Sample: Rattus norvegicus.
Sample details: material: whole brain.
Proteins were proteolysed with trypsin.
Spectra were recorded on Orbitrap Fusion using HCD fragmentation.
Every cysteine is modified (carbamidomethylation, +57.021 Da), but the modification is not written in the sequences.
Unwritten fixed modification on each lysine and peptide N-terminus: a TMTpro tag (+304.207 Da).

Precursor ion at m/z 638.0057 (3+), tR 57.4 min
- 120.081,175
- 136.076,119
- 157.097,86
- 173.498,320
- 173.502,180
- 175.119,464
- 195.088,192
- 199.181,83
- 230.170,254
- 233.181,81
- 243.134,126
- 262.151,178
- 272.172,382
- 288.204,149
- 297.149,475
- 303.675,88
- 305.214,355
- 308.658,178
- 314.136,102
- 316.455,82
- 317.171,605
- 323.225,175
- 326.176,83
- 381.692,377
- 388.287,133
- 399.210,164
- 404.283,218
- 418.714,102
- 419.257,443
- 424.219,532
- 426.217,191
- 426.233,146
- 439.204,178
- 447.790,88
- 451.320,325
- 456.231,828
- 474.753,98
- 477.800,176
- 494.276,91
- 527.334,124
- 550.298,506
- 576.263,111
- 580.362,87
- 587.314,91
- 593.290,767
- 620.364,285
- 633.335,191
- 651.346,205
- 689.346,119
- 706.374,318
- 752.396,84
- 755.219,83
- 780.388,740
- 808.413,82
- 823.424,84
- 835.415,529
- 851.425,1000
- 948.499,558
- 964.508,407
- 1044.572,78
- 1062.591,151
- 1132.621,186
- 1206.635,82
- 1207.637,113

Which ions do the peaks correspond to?
| m/z | ion |
|---|---|
| 175.12 | y(1) |
| 195.09 | internal HG |
| 243.13 | internal LE |
| 262.15 | y(2) |
| 297.15 | y(5)(2+) |
| 305.21 | whole tag |
| 399.21 | y(3) |
| 419.26 | b(1) |
| 439.20 | y(4)-NH3 |
| 456.23 | y(4) |
| 474.75 | y(8)(2+) |
| 550.30 | b(2) |
| 576.26 | y(5)-NH3 |
| 593.29 | y(5) |
| 633.34 | b(3)-H2O |
| 651.35 | b(3) |
| 689.35 | y(6)-NH3 |
| 706.37 | y(6) |
| 752.40 | a(4) |
| 780.39 | b(4) |
| 823.42 | a(5) |
| 835.42 | y(7) |
| 851.43 | b(5) |
| 948.50 | y(8) |
| 964.51 | b(6) |
| 1132.62 | y(10) |
| 1206.64 | b(8) |
| 1207.64 | b(8) isotope |

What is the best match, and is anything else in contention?
#1 NMTEALLELHGHSR	99%

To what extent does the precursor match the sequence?
Calculated m/z 638.0058 implies an error of -0.2 ppm.

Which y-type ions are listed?
y1, y2, y3, y4, y5, y6, y7, y8 and y10.

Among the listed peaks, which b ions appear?
b1, b2, b3, b4, b5, b6 and b8.